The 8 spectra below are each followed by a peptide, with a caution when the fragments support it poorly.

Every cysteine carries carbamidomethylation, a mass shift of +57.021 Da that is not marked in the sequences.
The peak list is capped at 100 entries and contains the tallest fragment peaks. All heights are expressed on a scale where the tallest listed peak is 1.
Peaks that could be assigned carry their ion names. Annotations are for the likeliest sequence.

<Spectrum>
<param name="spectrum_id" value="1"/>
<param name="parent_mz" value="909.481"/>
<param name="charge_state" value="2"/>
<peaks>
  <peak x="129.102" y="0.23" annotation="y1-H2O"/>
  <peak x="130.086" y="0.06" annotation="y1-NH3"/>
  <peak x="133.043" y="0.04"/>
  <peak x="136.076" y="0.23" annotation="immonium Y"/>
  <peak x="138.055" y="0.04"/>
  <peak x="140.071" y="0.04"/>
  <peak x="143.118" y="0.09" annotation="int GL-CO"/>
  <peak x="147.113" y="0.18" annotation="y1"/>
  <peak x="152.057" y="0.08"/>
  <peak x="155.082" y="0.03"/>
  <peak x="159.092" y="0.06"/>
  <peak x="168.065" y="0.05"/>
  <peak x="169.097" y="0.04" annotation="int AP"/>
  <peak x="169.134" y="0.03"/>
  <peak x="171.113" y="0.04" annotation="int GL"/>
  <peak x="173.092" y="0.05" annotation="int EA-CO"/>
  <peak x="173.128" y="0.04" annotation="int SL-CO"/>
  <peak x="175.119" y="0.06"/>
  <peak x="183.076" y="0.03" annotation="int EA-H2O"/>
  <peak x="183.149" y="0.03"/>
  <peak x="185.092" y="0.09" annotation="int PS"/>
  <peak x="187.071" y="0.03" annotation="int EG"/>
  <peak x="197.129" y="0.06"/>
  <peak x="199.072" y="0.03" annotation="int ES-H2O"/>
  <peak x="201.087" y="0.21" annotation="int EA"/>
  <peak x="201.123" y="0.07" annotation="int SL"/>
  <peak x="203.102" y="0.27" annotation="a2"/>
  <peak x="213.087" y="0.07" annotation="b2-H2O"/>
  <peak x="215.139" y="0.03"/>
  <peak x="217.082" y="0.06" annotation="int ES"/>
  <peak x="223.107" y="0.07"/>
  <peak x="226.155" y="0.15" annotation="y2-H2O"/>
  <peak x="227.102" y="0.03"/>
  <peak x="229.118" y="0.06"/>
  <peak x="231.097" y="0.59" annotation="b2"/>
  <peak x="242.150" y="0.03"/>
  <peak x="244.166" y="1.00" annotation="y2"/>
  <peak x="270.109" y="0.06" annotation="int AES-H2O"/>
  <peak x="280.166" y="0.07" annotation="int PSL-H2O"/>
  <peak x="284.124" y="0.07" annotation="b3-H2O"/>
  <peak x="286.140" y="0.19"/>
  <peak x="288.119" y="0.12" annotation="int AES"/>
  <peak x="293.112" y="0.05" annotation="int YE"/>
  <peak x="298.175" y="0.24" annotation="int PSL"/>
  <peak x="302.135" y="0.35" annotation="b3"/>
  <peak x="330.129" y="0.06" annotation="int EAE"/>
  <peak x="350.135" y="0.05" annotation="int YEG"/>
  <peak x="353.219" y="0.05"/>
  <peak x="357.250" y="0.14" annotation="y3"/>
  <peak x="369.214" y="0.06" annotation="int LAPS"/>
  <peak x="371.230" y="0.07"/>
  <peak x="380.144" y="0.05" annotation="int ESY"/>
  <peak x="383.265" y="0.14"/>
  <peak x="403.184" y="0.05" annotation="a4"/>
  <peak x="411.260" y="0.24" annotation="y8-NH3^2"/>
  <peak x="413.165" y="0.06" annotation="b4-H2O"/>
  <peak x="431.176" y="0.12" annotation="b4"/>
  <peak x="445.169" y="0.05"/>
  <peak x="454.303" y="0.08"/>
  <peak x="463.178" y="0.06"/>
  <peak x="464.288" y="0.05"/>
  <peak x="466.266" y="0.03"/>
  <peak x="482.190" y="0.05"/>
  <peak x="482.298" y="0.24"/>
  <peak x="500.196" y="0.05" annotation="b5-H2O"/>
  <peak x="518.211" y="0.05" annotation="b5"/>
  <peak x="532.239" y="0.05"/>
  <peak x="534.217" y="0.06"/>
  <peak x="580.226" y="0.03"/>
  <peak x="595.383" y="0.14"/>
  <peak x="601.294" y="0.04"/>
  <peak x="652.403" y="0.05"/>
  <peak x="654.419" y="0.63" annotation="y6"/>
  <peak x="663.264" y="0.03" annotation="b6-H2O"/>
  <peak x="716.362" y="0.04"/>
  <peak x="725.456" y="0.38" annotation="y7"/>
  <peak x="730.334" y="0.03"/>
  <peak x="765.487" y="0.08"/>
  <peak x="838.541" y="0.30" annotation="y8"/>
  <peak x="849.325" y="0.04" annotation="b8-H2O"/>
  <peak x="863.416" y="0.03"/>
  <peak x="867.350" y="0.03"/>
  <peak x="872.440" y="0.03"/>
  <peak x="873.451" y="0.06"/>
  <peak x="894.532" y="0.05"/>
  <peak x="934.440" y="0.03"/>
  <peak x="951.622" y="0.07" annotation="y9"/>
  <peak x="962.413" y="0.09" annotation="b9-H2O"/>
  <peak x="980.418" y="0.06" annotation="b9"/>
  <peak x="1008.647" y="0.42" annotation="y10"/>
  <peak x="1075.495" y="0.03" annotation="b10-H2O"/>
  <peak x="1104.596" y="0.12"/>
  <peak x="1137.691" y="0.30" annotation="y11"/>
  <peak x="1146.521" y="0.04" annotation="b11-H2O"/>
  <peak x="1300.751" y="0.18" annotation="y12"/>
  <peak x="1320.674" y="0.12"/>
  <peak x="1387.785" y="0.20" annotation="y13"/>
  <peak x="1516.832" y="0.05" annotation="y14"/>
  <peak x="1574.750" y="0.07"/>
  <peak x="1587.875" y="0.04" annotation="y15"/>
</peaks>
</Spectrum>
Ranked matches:
* TEAESYEGLLAPSLIPK [0.99]
Monoisotopic mass: 1816.9458 Da
Bonds covered: 13 of 16
Order not fixed by the main ion series: T1-E2, P12-L14

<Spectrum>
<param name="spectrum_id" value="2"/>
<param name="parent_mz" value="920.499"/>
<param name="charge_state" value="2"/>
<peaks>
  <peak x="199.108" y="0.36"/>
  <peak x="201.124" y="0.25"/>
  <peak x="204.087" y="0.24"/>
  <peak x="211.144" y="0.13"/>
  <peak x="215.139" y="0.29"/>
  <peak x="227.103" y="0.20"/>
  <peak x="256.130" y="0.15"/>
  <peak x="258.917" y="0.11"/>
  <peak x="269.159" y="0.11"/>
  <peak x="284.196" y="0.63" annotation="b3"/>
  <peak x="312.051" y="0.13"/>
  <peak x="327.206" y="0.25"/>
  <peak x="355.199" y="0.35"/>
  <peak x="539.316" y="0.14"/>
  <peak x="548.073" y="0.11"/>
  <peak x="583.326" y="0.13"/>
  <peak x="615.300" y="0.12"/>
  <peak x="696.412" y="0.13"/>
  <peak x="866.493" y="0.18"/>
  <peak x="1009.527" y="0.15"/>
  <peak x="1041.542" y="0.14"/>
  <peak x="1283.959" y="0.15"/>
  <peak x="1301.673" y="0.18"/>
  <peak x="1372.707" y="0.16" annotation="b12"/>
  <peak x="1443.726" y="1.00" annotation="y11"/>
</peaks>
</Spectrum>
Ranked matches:
* GLLLLDGQTWFQHRR [0.35]
* anything else [0.65]

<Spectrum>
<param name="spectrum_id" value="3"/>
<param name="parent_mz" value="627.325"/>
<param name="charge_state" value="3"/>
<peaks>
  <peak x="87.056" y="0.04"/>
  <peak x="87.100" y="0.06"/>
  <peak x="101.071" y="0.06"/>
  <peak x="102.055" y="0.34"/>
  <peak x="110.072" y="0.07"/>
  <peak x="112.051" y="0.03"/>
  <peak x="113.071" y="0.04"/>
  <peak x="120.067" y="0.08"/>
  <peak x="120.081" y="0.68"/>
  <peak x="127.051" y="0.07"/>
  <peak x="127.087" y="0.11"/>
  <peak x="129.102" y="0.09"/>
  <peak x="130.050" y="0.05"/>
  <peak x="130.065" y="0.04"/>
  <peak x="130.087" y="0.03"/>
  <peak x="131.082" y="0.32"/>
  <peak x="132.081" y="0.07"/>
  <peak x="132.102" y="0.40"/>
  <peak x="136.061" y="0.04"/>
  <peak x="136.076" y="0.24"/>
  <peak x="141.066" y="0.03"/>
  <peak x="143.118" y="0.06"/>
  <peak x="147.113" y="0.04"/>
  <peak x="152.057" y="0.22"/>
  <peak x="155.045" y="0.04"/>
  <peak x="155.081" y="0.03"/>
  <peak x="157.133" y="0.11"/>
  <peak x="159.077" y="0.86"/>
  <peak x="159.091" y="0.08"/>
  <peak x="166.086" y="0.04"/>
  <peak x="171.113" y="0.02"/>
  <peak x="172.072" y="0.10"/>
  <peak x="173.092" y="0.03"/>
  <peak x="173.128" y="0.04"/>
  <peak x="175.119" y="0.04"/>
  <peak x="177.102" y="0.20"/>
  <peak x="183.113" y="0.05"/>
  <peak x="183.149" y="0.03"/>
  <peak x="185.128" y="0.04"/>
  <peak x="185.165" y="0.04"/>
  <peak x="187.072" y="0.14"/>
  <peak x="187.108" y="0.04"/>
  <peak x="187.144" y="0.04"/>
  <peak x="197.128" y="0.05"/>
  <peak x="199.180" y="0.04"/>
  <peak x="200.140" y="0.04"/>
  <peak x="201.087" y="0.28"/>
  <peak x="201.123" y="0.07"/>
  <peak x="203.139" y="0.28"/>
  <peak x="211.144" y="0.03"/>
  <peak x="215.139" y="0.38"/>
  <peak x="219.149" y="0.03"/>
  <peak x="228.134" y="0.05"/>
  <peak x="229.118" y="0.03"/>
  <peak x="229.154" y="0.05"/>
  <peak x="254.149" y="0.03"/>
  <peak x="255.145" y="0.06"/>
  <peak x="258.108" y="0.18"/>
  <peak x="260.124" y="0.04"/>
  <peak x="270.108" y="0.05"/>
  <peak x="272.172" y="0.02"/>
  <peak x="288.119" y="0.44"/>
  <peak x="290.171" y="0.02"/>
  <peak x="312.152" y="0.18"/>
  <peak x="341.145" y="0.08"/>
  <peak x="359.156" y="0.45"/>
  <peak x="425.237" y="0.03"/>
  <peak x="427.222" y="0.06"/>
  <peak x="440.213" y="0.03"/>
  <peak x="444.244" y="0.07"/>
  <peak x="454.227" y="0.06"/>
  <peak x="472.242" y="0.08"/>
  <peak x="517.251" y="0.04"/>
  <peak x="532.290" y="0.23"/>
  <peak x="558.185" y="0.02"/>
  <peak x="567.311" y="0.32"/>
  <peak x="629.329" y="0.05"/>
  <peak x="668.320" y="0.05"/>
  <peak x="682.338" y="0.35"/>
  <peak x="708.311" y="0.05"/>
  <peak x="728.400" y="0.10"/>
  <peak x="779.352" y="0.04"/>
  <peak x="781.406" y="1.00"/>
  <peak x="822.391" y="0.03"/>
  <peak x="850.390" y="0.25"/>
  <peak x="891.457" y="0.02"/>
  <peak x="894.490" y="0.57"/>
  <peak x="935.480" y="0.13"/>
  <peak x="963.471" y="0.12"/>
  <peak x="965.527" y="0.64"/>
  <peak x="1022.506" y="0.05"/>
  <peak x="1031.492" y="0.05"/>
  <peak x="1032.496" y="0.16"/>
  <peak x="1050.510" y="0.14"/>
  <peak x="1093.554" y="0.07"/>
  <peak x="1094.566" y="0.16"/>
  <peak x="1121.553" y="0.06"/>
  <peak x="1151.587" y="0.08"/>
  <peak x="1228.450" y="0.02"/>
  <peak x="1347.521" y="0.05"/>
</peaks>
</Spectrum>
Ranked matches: no peptide assigned

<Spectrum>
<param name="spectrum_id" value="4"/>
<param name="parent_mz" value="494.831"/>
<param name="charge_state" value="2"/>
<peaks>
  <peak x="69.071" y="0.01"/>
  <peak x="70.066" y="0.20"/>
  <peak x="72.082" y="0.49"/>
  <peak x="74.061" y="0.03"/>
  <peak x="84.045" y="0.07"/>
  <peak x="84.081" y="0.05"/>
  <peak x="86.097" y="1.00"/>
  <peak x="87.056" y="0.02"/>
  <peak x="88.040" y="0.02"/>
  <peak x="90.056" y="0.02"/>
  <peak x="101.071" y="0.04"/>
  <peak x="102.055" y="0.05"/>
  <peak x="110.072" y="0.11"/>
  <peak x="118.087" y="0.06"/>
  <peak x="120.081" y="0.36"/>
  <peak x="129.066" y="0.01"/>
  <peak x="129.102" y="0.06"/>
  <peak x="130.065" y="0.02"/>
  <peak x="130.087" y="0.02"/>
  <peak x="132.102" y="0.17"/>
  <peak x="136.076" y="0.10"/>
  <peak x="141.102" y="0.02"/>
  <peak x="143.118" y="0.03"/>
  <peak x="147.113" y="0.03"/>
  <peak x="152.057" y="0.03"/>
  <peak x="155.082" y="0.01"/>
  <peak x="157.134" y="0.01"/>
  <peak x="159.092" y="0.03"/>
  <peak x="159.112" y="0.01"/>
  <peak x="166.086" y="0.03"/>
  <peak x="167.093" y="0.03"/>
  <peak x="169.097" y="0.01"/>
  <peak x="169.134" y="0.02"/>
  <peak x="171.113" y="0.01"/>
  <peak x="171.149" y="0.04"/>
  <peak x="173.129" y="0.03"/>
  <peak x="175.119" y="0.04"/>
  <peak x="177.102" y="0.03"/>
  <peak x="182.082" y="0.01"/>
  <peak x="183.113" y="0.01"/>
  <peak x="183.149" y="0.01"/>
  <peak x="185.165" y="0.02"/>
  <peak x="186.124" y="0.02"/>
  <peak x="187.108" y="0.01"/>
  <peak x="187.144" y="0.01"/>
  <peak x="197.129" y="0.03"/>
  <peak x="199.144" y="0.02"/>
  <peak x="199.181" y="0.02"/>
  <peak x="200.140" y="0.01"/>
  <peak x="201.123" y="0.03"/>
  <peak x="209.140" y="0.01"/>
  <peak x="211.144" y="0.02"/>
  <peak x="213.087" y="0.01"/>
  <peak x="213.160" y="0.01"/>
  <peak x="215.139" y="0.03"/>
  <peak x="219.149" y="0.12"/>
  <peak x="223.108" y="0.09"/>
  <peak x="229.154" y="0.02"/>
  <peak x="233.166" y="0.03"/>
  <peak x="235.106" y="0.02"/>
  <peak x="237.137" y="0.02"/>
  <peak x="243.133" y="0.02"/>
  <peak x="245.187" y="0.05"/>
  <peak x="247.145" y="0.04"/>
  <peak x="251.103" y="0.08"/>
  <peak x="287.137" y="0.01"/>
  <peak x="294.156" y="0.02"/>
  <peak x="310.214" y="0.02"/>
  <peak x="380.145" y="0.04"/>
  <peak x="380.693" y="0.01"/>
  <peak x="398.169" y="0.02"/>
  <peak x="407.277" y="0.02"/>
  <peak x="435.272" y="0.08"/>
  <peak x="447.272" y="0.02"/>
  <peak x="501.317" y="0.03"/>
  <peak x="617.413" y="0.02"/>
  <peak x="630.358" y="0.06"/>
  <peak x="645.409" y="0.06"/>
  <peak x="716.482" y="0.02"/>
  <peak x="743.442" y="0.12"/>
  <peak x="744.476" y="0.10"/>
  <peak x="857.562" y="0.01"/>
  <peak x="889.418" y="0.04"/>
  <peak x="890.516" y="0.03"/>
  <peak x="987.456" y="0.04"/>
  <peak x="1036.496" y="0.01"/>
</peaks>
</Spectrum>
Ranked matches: unassigned

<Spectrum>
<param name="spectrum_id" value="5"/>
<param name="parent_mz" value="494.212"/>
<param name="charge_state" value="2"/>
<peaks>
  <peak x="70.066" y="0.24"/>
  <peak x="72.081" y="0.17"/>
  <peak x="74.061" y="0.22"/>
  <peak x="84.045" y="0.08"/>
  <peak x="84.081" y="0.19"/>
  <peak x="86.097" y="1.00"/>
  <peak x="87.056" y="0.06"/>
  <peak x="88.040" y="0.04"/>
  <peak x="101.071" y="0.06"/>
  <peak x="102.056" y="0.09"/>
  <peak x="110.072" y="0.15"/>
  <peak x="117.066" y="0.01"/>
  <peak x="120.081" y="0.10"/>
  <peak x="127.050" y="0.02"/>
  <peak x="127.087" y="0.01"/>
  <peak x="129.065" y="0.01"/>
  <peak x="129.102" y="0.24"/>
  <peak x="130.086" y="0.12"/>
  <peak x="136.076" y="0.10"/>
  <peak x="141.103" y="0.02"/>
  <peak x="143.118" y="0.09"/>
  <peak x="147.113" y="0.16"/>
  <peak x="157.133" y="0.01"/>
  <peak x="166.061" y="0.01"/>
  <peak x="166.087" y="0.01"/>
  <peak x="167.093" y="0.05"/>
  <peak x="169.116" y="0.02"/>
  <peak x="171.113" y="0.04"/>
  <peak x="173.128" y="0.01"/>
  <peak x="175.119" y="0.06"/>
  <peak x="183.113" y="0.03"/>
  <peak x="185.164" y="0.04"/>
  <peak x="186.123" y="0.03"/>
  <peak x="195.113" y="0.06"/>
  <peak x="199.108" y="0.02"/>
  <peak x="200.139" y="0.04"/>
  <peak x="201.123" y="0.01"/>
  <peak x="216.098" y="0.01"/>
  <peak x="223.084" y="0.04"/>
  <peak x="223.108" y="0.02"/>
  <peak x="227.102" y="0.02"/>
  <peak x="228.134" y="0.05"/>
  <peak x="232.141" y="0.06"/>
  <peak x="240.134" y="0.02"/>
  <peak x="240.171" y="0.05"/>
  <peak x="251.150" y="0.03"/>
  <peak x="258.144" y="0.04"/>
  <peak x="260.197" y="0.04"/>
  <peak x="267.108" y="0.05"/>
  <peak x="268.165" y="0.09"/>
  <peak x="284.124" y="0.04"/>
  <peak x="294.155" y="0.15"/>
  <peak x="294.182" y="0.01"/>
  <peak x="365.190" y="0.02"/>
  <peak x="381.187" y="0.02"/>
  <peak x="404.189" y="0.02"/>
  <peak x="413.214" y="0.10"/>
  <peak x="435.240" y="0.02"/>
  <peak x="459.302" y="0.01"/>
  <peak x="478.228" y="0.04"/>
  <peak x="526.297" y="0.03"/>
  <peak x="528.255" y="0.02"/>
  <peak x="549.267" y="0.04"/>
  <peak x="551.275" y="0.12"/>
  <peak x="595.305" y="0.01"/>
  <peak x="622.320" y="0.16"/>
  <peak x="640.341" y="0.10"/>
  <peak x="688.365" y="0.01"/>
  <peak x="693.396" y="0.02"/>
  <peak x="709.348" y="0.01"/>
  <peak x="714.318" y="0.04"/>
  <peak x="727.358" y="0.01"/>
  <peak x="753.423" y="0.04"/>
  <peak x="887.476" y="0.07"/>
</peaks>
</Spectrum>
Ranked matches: no confident match

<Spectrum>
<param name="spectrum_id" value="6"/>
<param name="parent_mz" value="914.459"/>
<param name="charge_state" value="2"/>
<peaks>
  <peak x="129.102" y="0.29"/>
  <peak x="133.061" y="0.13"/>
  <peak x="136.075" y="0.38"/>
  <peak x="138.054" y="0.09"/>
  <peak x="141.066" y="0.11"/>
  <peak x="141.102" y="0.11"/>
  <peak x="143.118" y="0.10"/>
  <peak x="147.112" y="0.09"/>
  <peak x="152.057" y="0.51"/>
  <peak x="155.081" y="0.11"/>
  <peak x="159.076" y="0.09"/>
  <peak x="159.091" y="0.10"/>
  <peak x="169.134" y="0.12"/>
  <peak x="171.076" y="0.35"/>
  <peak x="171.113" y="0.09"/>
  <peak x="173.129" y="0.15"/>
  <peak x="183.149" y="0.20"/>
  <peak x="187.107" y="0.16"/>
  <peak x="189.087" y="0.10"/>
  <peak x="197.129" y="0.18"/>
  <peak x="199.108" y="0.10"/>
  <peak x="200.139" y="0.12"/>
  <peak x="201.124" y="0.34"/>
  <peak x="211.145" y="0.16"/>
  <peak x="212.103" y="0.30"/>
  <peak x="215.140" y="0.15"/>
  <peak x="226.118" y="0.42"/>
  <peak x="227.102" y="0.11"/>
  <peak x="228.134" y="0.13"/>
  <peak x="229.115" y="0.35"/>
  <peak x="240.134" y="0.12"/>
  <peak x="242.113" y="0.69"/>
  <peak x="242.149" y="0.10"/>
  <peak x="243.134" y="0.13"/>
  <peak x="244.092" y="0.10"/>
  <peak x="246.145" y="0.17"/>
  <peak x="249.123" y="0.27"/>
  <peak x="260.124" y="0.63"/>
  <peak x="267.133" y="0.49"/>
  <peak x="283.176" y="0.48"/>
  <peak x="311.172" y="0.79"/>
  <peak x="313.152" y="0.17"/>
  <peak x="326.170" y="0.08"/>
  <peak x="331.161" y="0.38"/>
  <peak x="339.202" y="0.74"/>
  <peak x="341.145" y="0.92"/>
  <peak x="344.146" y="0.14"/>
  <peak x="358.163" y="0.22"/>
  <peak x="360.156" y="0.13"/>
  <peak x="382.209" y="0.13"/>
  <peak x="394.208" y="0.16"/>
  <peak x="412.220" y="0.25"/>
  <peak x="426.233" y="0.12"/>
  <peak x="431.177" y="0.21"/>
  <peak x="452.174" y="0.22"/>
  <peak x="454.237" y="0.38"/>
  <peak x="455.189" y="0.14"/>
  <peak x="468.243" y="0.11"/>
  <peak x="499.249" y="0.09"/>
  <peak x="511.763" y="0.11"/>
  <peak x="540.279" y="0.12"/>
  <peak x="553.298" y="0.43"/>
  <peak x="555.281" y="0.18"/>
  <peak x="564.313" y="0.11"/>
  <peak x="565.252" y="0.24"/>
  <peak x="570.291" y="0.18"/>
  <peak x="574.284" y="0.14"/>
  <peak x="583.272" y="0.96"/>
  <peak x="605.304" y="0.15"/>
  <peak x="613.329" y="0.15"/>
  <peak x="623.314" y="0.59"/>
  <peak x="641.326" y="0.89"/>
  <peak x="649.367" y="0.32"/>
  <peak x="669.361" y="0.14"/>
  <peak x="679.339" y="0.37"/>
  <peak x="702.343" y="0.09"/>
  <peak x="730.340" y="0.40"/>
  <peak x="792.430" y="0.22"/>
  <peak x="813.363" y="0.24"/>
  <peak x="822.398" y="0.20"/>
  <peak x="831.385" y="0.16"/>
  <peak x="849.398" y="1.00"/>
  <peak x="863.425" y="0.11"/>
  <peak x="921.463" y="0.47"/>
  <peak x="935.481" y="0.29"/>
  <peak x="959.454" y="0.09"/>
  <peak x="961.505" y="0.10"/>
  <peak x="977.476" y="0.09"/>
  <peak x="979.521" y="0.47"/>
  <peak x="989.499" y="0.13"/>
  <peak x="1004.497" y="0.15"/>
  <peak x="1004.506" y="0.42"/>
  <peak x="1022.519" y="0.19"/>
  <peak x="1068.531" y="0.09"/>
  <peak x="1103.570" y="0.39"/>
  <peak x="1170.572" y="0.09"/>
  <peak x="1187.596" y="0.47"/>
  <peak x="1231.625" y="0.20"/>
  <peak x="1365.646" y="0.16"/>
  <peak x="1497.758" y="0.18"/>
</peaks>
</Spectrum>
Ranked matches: none found

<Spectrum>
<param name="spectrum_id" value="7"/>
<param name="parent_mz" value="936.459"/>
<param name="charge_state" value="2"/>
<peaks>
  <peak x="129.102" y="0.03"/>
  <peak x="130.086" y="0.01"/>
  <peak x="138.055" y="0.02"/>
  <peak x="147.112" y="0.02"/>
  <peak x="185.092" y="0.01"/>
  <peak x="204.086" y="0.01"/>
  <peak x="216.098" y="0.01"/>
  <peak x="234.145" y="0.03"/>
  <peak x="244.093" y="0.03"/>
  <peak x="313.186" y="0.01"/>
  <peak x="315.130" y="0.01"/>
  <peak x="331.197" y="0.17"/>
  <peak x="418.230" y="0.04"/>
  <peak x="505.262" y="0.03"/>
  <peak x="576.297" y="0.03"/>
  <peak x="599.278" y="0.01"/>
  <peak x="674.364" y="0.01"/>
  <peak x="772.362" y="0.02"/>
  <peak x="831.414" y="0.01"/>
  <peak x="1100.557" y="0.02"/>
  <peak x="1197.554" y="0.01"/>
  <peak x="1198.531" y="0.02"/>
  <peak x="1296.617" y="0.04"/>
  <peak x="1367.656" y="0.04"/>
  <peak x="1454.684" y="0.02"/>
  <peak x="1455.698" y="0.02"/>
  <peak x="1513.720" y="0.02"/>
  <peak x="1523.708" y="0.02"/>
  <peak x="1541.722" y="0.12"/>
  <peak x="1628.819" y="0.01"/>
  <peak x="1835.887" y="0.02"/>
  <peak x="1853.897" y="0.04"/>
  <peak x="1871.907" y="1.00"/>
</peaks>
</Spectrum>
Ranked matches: no reliable match

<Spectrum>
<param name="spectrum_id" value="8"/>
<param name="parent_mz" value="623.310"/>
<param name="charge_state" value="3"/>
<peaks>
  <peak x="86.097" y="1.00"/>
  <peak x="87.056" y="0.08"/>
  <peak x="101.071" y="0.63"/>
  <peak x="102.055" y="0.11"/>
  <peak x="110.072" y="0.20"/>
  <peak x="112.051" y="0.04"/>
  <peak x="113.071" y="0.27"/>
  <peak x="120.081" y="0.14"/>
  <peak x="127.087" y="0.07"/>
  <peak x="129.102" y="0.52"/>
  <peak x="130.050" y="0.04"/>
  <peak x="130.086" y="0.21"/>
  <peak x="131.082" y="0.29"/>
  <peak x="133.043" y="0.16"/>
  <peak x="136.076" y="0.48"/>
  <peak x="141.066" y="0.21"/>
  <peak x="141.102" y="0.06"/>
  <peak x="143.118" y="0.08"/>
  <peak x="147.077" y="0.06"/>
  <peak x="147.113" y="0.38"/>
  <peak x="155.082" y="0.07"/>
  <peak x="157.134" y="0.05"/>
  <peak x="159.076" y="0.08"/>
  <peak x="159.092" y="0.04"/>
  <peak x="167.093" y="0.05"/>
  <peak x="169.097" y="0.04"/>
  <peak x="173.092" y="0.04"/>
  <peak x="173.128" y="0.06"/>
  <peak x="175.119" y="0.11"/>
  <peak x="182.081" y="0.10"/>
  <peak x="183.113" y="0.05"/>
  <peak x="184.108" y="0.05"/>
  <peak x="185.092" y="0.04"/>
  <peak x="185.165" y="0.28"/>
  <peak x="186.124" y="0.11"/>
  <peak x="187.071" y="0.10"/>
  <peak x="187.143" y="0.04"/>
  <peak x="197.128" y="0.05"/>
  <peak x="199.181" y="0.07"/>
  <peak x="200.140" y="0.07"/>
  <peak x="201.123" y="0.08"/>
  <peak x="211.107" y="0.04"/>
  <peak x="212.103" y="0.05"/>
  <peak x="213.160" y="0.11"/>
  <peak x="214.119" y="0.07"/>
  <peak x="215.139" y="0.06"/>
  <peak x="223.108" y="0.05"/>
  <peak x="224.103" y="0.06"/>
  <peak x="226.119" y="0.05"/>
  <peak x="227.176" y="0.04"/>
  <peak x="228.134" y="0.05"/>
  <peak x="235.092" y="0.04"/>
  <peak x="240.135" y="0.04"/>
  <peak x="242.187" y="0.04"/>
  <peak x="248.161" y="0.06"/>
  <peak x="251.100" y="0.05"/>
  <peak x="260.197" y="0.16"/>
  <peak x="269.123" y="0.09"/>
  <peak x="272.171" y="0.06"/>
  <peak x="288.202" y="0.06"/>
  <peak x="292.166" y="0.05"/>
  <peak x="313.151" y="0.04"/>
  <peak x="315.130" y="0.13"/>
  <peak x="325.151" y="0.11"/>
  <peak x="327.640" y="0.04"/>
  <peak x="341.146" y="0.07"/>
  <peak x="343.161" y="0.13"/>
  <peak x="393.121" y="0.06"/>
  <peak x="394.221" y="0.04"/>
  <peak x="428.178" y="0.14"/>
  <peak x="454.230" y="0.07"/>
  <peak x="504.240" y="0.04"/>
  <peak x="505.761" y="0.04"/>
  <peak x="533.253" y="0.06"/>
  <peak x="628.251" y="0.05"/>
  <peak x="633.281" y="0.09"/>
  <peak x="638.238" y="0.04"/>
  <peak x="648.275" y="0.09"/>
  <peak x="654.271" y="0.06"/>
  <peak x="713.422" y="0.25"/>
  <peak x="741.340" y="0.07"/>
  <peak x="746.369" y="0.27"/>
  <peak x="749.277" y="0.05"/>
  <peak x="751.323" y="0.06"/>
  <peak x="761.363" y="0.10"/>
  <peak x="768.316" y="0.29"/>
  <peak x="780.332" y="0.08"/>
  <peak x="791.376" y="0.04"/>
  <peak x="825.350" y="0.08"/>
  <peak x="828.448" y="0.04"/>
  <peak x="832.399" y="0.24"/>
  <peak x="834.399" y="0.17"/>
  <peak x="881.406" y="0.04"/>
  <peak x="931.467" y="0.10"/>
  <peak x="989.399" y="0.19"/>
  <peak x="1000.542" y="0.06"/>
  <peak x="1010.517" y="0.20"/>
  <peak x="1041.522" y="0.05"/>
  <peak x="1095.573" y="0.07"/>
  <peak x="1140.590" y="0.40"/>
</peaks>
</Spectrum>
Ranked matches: none found

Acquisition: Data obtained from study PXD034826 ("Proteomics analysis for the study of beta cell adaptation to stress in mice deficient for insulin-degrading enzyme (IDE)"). Organism of origin: Mus musculus. The study asks how deficiency of insulin-degrading enzyme (IDE) affects protein homeostasis and the unfolded protein response in pancreatic beta cells. Islets from three IDE knockout and three wild-type non-obese diabetic (NOD) mice were compared by label-free proteomics, each sample injected three times. Digestion of the proteins employed trypsin. Spectra were acquired on timsTOF. Note that fragments of known charge are reported as if singly charged.